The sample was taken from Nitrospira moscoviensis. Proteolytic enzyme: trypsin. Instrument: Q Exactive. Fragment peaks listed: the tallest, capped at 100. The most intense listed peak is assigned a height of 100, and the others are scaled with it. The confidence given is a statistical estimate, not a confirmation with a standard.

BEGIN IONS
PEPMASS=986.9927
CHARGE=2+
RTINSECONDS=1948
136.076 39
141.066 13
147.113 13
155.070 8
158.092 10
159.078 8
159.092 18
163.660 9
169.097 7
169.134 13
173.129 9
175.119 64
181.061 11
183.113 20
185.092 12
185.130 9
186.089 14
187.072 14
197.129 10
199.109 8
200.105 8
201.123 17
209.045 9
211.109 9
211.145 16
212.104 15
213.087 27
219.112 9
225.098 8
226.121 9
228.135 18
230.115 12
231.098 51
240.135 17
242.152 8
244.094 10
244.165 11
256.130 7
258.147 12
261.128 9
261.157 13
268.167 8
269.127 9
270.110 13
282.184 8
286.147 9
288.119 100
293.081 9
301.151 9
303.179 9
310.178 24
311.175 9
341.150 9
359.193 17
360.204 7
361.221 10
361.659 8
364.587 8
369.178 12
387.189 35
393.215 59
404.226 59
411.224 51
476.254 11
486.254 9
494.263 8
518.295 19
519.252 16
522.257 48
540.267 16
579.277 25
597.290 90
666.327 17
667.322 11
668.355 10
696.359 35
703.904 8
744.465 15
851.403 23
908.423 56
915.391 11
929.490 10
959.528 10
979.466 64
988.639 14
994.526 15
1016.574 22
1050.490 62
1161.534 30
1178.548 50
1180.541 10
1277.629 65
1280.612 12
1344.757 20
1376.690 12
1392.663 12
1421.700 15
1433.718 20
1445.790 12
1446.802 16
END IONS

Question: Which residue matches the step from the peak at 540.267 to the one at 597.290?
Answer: Delta = 57.023; match: glycine (G) (residue mass 57.021).

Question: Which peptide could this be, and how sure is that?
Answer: {"(-17.03)-QVVTEGVVQAAGGQFDTQR": "99%"}

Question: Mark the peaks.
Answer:
y1-NH3 158.092
internal EG-CO 159.078
internal VT-CO 173.129
y1 175.119
a2 183.113
internal GQ 186.089
internal EG 187.072
internal QA 200.105
internal VT 201.123
b2 211.109
internal TQ-H2O 212.104
internal TE-H2O 213.087
internal VQ 228.135
internal TQ 230.115
internal TE 231.098
internal TEG-H2O 270.110
a3 282.184
internal TEG 288.119
y2 303.179
b3 310.178
internal VTEG 387.189
b4-H2O 393.215
y3 404.226
b4 411.224
y4 519.252
b5-H2O 522.257
b5 540.267
b6-H2O 579.277
b6 597.290
y5 666.327
b7 696.359
y7 851.403
y8 908.423
y9 979.466
b10 994.526
y10 1050.490
y11-NH3 1161.534
y11 1178.548
y12 1277.629
y13 1376.690
y14 1433.718

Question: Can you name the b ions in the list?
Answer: b2, b3, b4, b5, b6, b7 and b10.

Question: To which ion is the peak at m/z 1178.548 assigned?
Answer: m/z 1178.548 = y11; the last 11 residues (QAAGGQFDTQR), charge 1+.